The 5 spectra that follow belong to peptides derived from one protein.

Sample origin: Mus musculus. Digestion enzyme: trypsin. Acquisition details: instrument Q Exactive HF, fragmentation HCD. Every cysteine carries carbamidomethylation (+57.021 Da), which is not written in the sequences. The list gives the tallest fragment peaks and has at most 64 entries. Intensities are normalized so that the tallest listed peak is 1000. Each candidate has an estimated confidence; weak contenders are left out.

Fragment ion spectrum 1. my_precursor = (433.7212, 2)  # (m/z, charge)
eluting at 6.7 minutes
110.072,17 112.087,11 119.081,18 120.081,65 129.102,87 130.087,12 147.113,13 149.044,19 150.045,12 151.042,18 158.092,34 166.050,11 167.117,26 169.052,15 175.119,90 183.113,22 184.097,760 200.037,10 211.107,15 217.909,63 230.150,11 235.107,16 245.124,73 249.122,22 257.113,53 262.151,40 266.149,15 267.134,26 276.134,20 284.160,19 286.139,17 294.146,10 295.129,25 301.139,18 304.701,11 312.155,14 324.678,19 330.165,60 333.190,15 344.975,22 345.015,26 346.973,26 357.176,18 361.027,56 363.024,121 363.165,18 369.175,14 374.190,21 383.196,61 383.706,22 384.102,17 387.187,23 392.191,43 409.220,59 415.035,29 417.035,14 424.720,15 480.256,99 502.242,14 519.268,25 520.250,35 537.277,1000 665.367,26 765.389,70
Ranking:
  TK(succ)GAFSR (prob. 99%)
Interpreted peaks:
y5 537.277
y4 480.256
y1 175.119
y2-NH3 245.124
y6 765.389
imm(F) 120.081
y6 2+ 383.196
b2 330.165
y3 409.220
y3-NH3 392.191
y2 262.151
y5-NH3 520.250
y1-NH3 158.092
y5-H2O 519.268
b3 387.187
y6-H2O 2+ 374.190
internal GAF 276.134
internal GAFS 363.165
internal K(succ)GA 357.176
internal K(succ)G 286.139
internal FS 235.107
p-H2O 2+ 424.720
b3-H2O 369.175
b2-H2O 312.155
imm(R-NH3) 112.087
b5-H2O 2+ 294.146

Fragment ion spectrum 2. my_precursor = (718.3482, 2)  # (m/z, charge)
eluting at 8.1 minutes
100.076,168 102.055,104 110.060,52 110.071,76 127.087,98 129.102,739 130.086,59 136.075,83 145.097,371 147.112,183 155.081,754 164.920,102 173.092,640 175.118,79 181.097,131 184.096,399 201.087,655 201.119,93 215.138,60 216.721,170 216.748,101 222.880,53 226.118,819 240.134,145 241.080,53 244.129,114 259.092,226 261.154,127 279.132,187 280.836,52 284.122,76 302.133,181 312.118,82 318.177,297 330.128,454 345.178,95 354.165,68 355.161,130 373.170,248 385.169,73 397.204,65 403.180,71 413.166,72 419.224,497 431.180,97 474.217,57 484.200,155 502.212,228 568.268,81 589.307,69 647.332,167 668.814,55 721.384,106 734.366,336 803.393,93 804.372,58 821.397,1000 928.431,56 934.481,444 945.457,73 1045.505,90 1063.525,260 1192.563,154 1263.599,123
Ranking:
  ATAEEISSK(succ)TGNK (prob. 99%)
Interpreted peaks:
y7 821.397
b3-H2O 226.118
b2-H2O 155.081
y1-H2O 129.102
internal AE 201.087
b2 173.092
y4 419.224
internal AEE 330.128
y8 934.481
a2 145.097
y6 734.366
y3 318.177
y9 1063.525
b4 373.170
b5 502.212
internal EE 259.092
y1 147.112
internal TAE 302.133
y5 647.332
b5-H2O 484.200
y10 1192.563
b4-H2O 355.161
y2 261.154
y11 1263.599
b3 244.129
imm(E) 102.055
internal TAEE 431.180
a4 345.178
y7-H2O 803.393
y9-H2O 1045.505
internal AEE-H2O 312.118
internal TAE-H2O 284.122
internal SSK(succ)-H2O 385.169
internal SSK(succ) 403.180
y1-NH3 130.086
y7-NH3 804.372
a5 474.217
internal EE-H2O 241.080

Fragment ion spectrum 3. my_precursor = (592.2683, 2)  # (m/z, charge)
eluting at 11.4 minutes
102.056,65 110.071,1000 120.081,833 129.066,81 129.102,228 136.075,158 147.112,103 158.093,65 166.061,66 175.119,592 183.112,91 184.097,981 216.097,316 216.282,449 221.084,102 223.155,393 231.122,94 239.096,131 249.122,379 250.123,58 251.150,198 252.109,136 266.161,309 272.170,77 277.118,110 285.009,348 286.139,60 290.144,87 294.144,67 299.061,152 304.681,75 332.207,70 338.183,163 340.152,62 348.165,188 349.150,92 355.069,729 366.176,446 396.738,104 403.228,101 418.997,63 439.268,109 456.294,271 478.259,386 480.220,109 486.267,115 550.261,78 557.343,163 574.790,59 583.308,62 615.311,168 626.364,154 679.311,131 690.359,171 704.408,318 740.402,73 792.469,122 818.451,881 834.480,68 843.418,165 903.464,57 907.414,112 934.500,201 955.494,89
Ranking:
  FEK(succ)EM(ox)IDR (prob. 99%)
Interpreted peaks:
imm(F) 120.081
y1 175.119
a2 249.122
y6-CH4SO 843.418
y5 679.311
y4-CH4SO 486.267
y6 907.414
b2 277.118
y3 403.228
y2 290.144
y4 550.261
imm(E) 102.056
y1-NH3 158.093
y5 2+ 340.152

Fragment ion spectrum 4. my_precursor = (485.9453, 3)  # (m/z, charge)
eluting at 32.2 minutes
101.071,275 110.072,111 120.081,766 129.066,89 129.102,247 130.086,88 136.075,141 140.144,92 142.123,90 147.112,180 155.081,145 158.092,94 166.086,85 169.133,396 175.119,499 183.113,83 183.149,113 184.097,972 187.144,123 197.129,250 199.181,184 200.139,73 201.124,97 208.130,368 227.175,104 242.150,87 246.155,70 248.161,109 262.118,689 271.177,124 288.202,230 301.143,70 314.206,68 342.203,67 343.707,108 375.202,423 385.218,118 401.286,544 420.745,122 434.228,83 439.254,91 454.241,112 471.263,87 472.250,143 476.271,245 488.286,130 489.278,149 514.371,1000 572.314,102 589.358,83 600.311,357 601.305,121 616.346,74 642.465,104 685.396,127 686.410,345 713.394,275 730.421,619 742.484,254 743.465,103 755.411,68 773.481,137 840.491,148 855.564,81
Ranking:
  FNIIQPGPIK(succ)TK (prob. 99%)
Interpreted peaks:
imm(F) 120.081
b2 262.118
b3 375.202
y5 686.410
imm(Q) 101.071
b6 713.394
y1-H2O 129.102
y3 476.271
y1 147.112
b4 488.286
y7 2+ 420.745
y2 248.161
y5 2+ 343.707
internal PIK(succ) 439.254
y1-NH3 130.086
b4-NH3 471.263
y4 589.358
b5 616.346

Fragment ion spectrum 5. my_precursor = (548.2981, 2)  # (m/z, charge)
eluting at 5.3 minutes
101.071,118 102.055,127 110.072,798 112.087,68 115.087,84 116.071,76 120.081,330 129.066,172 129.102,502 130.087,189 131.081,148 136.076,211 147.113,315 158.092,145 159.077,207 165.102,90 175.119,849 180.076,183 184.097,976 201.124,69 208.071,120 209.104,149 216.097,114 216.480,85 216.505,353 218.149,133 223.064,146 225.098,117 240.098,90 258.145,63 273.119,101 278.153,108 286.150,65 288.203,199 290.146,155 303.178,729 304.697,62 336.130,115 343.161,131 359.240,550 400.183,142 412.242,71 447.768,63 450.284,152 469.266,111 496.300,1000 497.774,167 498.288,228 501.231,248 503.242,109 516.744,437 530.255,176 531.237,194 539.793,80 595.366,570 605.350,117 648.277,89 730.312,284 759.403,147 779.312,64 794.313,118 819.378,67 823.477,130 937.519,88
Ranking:
  TGNK(succ)VHAIR (prob. 99%)
Interpreted peaks:
y4 496.300
y1 175.119
imm(H) 110.072
y5 595.366
y3 359.240
b4 501.231
b2 159.077
y2 288.203
y8 2+ 497.774
a2 131.081
y1-NH3 158.092
internal GNK(succ) 400.183
y6 823.477
y7 2+ 469.266
b3 273.119
y7 937.519
p-NH3 2+ 539.793
y6 2+ 412.242
imm(R-NH3) 112.087

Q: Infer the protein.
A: 2,4-dienoyl-CoA reductase [(3E)-enoyl-CoA-producing], mitochondrial (Decr1, Q9CQ62).

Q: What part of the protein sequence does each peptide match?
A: ATAEEISSKTGNK (98-110), TGNKVHAIR (107-115), FNIIQPGPIKTK (235-246), TKGAFSR (245-251), FEKEMIDR (258-265).

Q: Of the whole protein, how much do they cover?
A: Covered residues: 43/335 (13%).